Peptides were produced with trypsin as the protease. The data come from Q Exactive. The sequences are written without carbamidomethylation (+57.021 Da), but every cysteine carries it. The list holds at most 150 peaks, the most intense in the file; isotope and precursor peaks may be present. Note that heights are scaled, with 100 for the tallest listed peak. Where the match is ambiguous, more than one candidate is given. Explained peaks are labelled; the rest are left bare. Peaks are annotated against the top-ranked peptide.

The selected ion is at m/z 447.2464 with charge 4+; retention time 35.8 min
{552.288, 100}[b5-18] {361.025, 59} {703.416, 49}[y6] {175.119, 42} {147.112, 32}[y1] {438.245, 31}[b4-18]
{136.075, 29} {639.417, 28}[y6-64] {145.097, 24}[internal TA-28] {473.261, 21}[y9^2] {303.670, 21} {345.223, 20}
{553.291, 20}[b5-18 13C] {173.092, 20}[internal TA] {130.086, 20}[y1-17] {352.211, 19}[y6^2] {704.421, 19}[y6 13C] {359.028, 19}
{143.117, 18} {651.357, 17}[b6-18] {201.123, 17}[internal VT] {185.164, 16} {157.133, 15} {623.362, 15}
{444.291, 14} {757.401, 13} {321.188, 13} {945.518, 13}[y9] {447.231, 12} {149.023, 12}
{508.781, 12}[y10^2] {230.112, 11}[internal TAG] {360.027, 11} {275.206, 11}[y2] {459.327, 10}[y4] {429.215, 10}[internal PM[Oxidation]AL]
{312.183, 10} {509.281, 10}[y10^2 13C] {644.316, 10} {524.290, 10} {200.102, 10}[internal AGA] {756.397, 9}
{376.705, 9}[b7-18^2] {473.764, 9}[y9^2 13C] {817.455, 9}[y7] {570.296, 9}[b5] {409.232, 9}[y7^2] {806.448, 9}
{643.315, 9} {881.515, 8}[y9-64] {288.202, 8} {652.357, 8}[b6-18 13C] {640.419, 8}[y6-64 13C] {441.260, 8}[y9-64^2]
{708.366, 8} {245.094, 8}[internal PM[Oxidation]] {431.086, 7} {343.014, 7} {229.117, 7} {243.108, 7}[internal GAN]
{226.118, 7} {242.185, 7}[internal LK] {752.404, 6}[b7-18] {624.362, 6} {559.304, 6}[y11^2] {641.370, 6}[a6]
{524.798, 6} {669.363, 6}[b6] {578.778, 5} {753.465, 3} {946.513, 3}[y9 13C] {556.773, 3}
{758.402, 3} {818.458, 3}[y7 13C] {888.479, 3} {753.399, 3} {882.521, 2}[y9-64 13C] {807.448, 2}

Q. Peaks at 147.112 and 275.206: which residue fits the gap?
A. Observed 128.094, residue mass 128.095, matched to lysine (K).

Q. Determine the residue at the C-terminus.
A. K, that is, lysine.

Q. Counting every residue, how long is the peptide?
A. The peptide is 17 residues long.

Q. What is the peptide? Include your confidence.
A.
- EGLRNVTAGANPM[Oxidation]ALKK	very high

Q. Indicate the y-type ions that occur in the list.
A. y1, y2, y4, y6, y7, y9, y10 and y11.

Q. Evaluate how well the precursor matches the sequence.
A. Calculated m/z 447.2465 implies an error of -0.1 ppm.

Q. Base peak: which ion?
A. mz=552.288; ion=b5-18; description=the first 5 residues (EGLRN), charge 1+ after loss of water

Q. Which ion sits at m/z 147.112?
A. m/z 147.112 corresponds to y1, i.e. the last residue (K), charge 1+.